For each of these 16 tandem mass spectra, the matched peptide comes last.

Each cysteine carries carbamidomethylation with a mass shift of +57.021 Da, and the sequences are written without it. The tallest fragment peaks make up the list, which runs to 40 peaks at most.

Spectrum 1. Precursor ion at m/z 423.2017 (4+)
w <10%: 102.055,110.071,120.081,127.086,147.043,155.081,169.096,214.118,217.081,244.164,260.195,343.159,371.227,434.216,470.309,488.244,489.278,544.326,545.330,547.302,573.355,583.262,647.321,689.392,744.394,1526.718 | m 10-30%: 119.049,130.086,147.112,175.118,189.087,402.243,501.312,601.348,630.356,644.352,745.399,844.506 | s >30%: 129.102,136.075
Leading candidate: YSEKEDKYEEEIK (90%)
Modified residues: none | Monoisotopic mass: 1688.7781 Da | Precursor error: -0.2 ppm | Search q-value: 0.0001 | Protein match: Tropomyosin alpha-4 chain (TPM4, P67936) | Precursor neutral mass: 1688.778 Da
Peak assignments: 102.055: immonium E, 129.102: y1-H2O, 130.086: y1-NH3, 136.075: immonium Y, 147.112: y1, 260.195: y2, 371.227: y3-H2O, 583.262: y9-NH3^2, 647.321: y5, 1526.718: y12

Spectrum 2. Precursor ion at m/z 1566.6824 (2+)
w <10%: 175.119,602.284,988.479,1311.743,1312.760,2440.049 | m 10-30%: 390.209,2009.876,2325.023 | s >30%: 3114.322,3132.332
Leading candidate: ESTVFEDLSDEAERDEYELLCPDNTR (90%)
Modified residues: only the fixed ones | Monoisotopic mass: 3131.3513 Da | Precursor error: -0.3 ppm | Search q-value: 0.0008 | Protein match: Lactotransferrin (LTF, P02788) | Precursor neutral mass: 3131.350 Da
Peak assignments: 175.119: y1, 390.209: y3, 602.284: y5, 988.479: y8, 2009.876: y16, 2325.023: y19, 2440.049: y20, 3132.332: p

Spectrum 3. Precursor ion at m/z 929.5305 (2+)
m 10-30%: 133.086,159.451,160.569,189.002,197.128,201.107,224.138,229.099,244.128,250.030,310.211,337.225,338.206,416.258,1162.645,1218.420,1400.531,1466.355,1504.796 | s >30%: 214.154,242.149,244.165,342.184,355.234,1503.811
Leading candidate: QLLPMLLQGTSIFTAPK (90%)
Modified residues: none | Monoisotopic mass: 1857.0434 Da | Precursor error: +1.6 ppm | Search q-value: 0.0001 | Protein match: Helicase MOV-10 (MOV10, Q9HCE1) | Precursor neutral mass: 1857.046 Da
Peak assignments: 201.107: internal-PM-CO, 214.154: a2, 224.138: b2-H2O, 229.099: internal-PM, 242.149: b2, 244.165: y2, 337.225: b3-H2O, 338.206: b3-NH3, 342.184: internal-LPM, 355.234: b3, 1162.645: y11, 1503.811: y14

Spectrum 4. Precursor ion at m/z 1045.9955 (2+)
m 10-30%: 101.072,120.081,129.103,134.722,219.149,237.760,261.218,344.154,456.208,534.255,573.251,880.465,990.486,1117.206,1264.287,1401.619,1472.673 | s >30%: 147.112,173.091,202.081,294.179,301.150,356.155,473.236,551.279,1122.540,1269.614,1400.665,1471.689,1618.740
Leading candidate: ATSNVFAMFDQSQIQEFK (99%)
Modified residues: none | Monoisotopic mass: 2089.9779 Da | Precursor error: -0.7 ppm | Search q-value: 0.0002 | Precursor neutral mass: 2089.976 Da
Peak assignments: 101.072: immonium Q, 120.081: immonium F, 129.103: y1-H2O, 147.112: y1, 173.091: b2, 202.081: internal-SN, 294.179: y2, 301.150: internal-SNV, 344.154: internal-QSQ, 356.155: b4-H2O, 456.208: b5-NH3, 473.236: b5, 534.255: y4-NH3, 551.279: y4, 990.486: y8-NH3, 1122.540: y9, 1269.614: y10, 1400.665: y11, 1471.689: y12, 1618.740: y13

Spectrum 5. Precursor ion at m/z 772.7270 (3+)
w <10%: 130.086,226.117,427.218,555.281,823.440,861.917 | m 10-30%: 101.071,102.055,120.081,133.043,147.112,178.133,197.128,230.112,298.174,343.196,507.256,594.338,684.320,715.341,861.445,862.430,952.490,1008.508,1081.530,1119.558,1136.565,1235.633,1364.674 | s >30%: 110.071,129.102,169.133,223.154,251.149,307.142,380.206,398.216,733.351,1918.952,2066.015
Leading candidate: HLFPVTQEEVQFKPESLCK (99%)
Modified residues: only the fixed ones | Monoisotopic mass: 2315.1620 Da | Precursor error: -1.2 ppm | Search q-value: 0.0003 | Protein match: Protein SLFN14 (SLFN14, P0C7P3) | Precursor neutral mass: 2315.159 Da
Peak assignments: 101.071: immonium Q, 102.055: immonium E, 110.071: immonium H, 120.081: immonium F, 129.102: y1-H2O, 130.086: y1-NH3, 133.043: immonium C(cam), 147.112: y1, 169.133: internal-PV-CO, 197.128: internal-PV, 223.154: a2, 230.112: internal-TQ, 251.149: b2, 298.174: internal-PVT, 307.142: y2, 380.206: b3-H2O, 398.216: b3, 427.218: internal-PESL, 507.256: y4, 594.338: b5, 684.320: internal-PVTQEE, 715.341: y6-H2O, 733.351: y6, 823.440: b7, 861.445: y7, 861.917: y14^2, 952.490: b8, 1008.508: y8, 1081.530: b9, 1119.558: y9-NH3, 1136.565: y9, 1235.633: y10, 1364.674: y11, 1918.952: y16, 2066.015: y17

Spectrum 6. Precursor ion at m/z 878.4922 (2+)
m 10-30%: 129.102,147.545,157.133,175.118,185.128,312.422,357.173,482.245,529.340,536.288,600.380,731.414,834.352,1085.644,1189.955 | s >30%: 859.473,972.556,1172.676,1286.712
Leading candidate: IAEGVNSLLQMAGLLAR (99%)
Modified residues: none | Monoisotopic mass: 1754.9713 Da | Precursor error: -0.8 ppm | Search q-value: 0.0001 | Protein match: Replication factor C subunit 2 (RFC2, P35250) | Precursor neutral mass: 1754.970 Da
Peak assignments: 157.133: a2, 175.118: y1, 185.128: b2, 357.173: internal-AEGV, 529.340: y5, 600.380: y6, 731.414: y7, 859.473: y8, 972.556: y9, 1085.644: y10, 1172.676: y11, 1286.712: y12

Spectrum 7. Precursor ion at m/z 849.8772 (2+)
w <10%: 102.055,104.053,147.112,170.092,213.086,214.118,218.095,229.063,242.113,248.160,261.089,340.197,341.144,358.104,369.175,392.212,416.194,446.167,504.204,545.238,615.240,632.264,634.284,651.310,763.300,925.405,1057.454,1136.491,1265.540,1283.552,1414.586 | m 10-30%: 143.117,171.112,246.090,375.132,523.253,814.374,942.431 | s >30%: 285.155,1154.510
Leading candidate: AVNMEPDQYQMGSTK (99%)
Modified residues: none | Monoisotopic mass: 1697.7389 Da | Precursor error: +0.6 ppm | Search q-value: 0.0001 | Protein match: Unconventional myosin-If (MYO1F, O00160) | Precursor neutral mass: 1697.740 Da
Peak assignments: 102.055: immonium E, 104.053: immonium M, 143.117: a2, 147.112: y1, 171.112: b2, 213.086: internal-PD, 214.118: internal-VN, 218.095: internal-NM-CO, 246.090: internal-NM, 248.160: y2, 261.089: internal-ME, 285.155: b3, 341.144: internal-PDQ, 375.132: internal-NME, 392.212: y4, 416.194: b4, 504.204: internal-PDQY, 523.253: y5, 545.238: b5, 632.264: internal-PDQYQ, 634.284: y6-NH3, 651.310: y6, 763.300: internal-PDQYQM, 814.374: y7, 925.405: y8-NH3, 942.431: y8, 1057.454: y9, 1136.491: y10-H2O, 1154.510: y10, 1265.540: y11-H2O, 1283.552: y11, 1414.586: y12

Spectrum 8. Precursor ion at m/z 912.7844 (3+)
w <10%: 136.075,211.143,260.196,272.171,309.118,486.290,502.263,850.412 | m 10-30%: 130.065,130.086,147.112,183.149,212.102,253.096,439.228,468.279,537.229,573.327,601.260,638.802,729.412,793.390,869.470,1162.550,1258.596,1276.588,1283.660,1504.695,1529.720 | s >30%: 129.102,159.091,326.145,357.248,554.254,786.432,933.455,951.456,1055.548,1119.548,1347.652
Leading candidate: KLMEQYGTPNNIDIWM[Oxidation]GGVSEPLK (99%)
Modified residues: oxidation on M16 | Monoisotopic mass: 2735.3299 Da | Precursor error: +0.5 ppm | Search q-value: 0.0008 | Protein match: Myeloperoxidase (MPO, P05164) | Precursor neutral mass: 2735.331 Da
Peak assignments: 129.102: y1-H2O, 130.086: y1-NH3, 136.075: immonium Y, 147.112: y1, 159.091: immonium W, 183.149: internal-PL-CO, 211.143: internal-PL, 212.102: internal-PN, 260.196: y2, 326.145: internal-PNN, 357.248: y3, 439.228: internal-PNNI, 468.279: y4-H2O, 486.290: y4, 502.263: b4, 554.254: internal-PNNID, 573.327: y5, 638.802: b11^2, 729.412: y7, 786.432: y8, 793.390: b6, 850.412: b7, 869.470: y9-CH4SO, 951.456: b8, 1055.548: y10-CH4SO, 1119.548: y10, 1162.550: b10, 1258.596: b11-H2O, 1276.588: b11, 1283.660: y12-CH4SO, 1347.652: y12, 1504.695: b13

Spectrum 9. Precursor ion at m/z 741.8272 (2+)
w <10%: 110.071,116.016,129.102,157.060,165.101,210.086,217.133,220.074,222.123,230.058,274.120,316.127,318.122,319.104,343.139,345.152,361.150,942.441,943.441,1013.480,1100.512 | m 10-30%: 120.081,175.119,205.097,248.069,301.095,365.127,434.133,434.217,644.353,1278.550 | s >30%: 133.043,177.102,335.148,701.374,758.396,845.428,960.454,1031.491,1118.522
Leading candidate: GFCSADSGGPLVCR (99%)
Modified residues: only the fixed ones | Monoisotopic mass: 1481.6391 Da | Precursor error: +0.5 ppm | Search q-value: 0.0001 | Protein match: Serine protease 57 (PRSS57, Q6UWY2) | Precursor neutral mass: 1481.640 Da
Peak assignments: 120.081: immonium F, 133.043: immonium C(cam), 175.119: y1, 177.102: a2, 205.097: b2, 220.074: internal-CS-CO, 230.058: internal-CS-H2O, 248.069: internal-CS, 301.095: internal-CSA-H2O, 318.122: y2-NH3, 319.104: internal-CSA, 335.148: y2, 365.127: b3, 434.133: internal-CSAD, 434.217: y3, 644.353: y5, 701.374: y6, 758.396: y7, 845.428: y8, 942.441: y9-H2O, 960.454: y9, 1013.480: y10-H2O, 1031.491: y10, 1100.512: y11-H2O, 1118.522: y11, 1278.550: y12

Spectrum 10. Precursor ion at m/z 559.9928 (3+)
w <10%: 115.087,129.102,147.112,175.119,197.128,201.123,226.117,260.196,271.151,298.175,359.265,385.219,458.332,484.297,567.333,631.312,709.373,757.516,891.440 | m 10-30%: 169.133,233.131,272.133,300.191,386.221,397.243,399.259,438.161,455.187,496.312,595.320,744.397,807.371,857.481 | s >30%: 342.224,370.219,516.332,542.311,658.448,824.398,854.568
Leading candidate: RNVPQNDPVTVVVLK (99%)
Modified residues: none | Monoisotopic mass: 1676.9574 Da | Precursor error: -0.5 ppm | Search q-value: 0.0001 | Protein match: Myeloid cell nuclear differentiation antigen (MNDA, P41218) | Precursor neutral mass: 1676.957 Da
Peak assignments: 129.102: y1-H2O, 147.112: y1, 169.133: internal-VP-CO, 197.128: internal-VP, 201.123: internal-VT, 226.117: internal-PQ, 260.196: y2, 271.151: b2, 298.175: internal-PVT, 300.191: internal-VTV, 342.224: a3, 359.265: y3, 370.219: b3, 397.243: internal-PVTV, 399.259: internal-VTVV, 455.187: internal-PQND, 458.332: y4, 496.312: internal-PVTVV, 658.448: y6, 709.373: b6, 757.516: y7, 807.371: b7-NH3, 824.398: b7, 854.568: y8

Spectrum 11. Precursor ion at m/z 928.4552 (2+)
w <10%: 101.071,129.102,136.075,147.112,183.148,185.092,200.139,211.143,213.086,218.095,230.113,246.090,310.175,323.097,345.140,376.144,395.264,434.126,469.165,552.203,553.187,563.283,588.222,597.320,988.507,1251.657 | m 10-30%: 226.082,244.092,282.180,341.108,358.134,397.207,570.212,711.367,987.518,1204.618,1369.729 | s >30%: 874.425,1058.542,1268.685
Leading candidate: ENDQTPLAIYNSISYK (99%)
Modified residues: none | Monoisotopic mass: 1854.9000 Da | Precursor error: -2.2 ppm | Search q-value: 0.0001 | Protein match: Tyrosine-protein kinase JAK2 (JAK2, O60674) | Precursor neutral mass: 1854.896 Da
Peak assignments: 101.071: immonium Q, 129.102: y1-H2O, 136.075: immonium Y, 147.112: y1, 183.148: internal-PL-CO, 211.143: internal-PL, 226.082: b2-H2O, 230.113: internal-QT, 244.092: b2, 282.180: internal-PLA, 310.175: y2, 341.108: b3-H2O, 345.140: internal-DQT, 358.134: internal-NDQ, 395.264: internal-PLAI, 397.207: y3, 469.165: b4-H2O, 570.212: b5-H2O, 588.222: b5, 597.320: y5, 711.367: y6, 874.425: y7, 987.518: y8, 1058.542: y9, 1251.657: y11-NH3, 1268.685: y11, 1369.729: y12

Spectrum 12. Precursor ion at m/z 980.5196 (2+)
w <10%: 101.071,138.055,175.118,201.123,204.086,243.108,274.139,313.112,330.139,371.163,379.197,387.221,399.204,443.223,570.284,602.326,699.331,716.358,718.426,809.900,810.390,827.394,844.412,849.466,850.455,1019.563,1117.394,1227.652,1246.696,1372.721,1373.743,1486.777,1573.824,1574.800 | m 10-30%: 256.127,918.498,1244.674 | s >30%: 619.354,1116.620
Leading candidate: SSVLSNQQPGLMVPFSLR (99%)
Modified residues: none | Monoisotopic mass: 1959.0248 Da | Precursor error: -0.1 ppm | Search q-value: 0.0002 | Protein match: Protein transport protein Sec24A (SEC24A, O95486) | Precursor neutral mass: 1959.025 Da
Peak assignments: 101.071: immonium Q, 175.118: y1, 201.123: internal-LS, 243.108: internal-NQ, 256.127: b3-H2O, 274.139: b3, 330.139: internal-SNQ, 371.163: internal-NQQ, 387.221: b4, 399.204: internal-PGLM, 443.223: internal-LSNQ, 570.284: b6-H2O, 602.326: y5-NH3, 619.354: y5, 699.331: b7-NH3, 716.358: b7, 718.426: y6, 827.394: b8-NH3, 844.412: b8, 849.466: y7, 1019.563: y9, 1116.620: y10, 1227.652: y11-NH3, 1244.674: y11, 1372.721: y12, 1486.777: y13, 1573.824: y14

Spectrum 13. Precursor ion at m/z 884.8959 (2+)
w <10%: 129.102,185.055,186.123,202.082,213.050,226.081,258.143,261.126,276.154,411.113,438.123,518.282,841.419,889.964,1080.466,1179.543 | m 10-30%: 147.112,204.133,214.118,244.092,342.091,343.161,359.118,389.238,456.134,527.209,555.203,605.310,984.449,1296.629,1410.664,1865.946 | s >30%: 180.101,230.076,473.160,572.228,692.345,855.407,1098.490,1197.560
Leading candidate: DNENVVNEYSSELEK (99%)
Modified residues: none | Monoisotopic mass: 1767.7799 Da | Precursor error: -1.5 ppm | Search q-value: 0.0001 | Protein match: Fibrinogen beta chain (FGB, P02675) | Precursor neutral mass: 1767.777 Da
Peak assignments: 129.102: y1-H2O, 147.112: y1, 186.123: internal-NV-CO, 202.082: a2, 213.050: b2-NH3, 214.118: internal-NV, 226.081: internal-NE-H2O, 230.076: b2, 244.092: internal-NE, 258.143: y2-H2O, 276.154: y2, 342.091: b3-NH3, 343.161: internal-ENV, 359.118: b3, 389.238: y3, 456.134: b4-NH3, 473.160: b4, 518.282: y4, 555.203: b5-NH3, 572.228: b5, 605.310: y5, 692.345: y6, 855.407: y7, 984.449: y8, 1098.490: y9, 1179.543: y10-H2O, 1197.560: y10, 1296.629: y11, 1410.664: y12

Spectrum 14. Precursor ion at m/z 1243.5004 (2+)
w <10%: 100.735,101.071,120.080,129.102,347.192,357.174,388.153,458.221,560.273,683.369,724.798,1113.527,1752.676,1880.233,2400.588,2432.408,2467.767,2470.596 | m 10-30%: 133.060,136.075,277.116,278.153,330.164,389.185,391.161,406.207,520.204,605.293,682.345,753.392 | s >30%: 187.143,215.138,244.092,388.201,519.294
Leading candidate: TIDQFEYDGCDNCDAYLQMK (90%)
Modified residues: only the fixed ones | Monoisotopic mass: 2484.9872 Da | Precursor error: -0.4 ppm | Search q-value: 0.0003 | Protein match: Transcription elongation factor SPT4 (SUPT4H1, P63272) | Precursor neutral mass: 2484.986 Da
Peak assignments: 101.071: immonium Q, 120.080: immonium F, 129.102: y1-H2O, 136.075: immonium Y, 187.143: a2, 215.138: b2, 244.092: internal-DQ, 277.116: internal-FE, 278.153: y2, 330.164: b3, 357.174: internal-IDQ, 388.201: y3-H2O, 389.185: y3-NH3, 391.161: internal-DQF, 406.207: y3, 458.221: b4, 519.294: y4, 520.204: internal-DQFE, 605.293: b5, 753.392: y6, 1752.676: y14

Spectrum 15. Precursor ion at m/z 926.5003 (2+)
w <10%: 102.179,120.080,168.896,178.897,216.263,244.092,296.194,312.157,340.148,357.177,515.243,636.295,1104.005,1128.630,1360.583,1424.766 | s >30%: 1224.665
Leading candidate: QDLASLPAELINQIGNR (90%)
Modified residues: none | Monoisotopic mass: 1850.9850 Da | Precursor error: +0.6 ppm | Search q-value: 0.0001 | Protein match: Nucleus accumbens-associated protein 1 (NACC1, Q96RE7) | Precursor neutral mass: 1850.986 Da
Peak assignments: 244.092: b2, 340.148: b3-NH3, 357.177: b3, 515.243: b5, 1224.665: y11

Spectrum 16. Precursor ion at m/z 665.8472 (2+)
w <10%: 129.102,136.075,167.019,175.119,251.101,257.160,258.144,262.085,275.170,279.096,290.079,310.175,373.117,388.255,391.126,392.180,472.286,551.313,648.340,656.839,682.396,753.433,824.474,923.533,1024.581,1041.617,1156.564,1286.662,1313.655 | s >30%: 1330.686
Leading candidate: CETVAAARPVTR (90%)
Modified residues: only the fixed ones | Monoisotopic mass: 1329.6823 Da | Precursor error: -1.9 ppm | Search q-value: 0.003 | Protein match: Platelet-derived growth factor subunit B (PDGFB, P01127) | Precursor neutral mass: 1329.680 Da
Peak assignments: 175.119: y1, 262.085: a2, 290.079: b2, 373.117: b3-H2O, 391.126: b3, 472.286: y4, 656.839: p-H2O^2, 682.396: y6-NH3, 753.433: y7-NH3, 824.474: y8-NH3, 923.533: y9-NH3, 1024.581: y10-NH3, 1041.617: y10, 1156.564: b11, 1330.686: p

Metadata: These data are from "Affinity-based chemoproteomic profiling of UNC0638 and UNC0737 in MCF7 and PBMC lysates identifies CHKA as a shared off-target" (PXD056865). The sample was obtained from Homo sapiens. Affinity-based chemoproteomics was used to find protein targets of the G9a/GLP inhibitor UNC0638 and its inactive control UNC0737. A biotinylated UNC0638 analogue on streptavidin beads enriched binders from MCF7 or PBMC lysates pre-incubated with DMSO, UNC0638 or UNC0737 as competitors. The digesting enzyme was trypsin. Instrument of acquisition: Q Exactive. Where isotope peaks gave a fragment's charge, it was converted to its singly charged m/z.